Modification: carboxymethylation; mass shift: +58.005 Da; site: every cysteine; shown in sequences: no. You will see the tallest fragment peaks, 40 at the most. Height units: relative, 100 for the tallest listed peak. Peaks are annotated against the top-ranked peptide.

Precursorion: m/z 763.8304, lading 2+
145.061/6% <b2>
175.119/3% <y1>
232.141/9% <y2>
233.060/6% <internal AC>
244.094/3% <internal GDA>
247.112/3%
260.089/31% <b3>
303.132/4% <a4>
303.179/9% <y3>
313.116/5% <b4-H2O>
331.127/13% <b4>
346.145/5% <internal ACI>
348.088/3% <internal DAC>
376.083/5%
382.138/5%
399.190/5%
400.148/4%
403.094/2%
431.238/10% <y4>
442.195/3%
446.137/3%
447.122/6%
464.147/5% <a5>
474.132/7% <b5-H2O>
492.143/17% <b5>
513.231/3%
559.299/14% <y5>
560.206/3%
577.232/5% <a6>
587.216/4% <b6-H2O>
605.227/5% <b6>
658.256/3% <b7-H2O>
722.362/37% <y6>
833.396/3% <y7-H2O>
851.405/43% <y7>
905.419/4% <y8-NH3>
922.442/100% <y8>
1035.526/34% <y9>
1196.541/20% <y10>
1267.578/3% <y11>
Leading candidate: SGDACIAEYQQAGR
Reliability: 0.99
Mods: only the fixed ones | Chemical formula: C61H95N19O25S | Theoretical neutral mass: 1525.6467 Da | Error: -0.3 ppm | Intensity explained: 90% | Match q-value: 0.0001 | Protein's organism: Escherichia coli | Neutral mass: 1525.646 Da

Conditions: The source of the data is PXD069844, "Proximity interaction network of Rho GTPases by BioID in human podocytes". The biological material was derived from Homo sapiens. Conditions of this sample: material: immortalized podocytes, streptavidin pulldown; treatment: BioID bait Rac1; genotype: nucleotide-free mutant. Digest: trypsin. Data acquired on Orbitrap Fusion.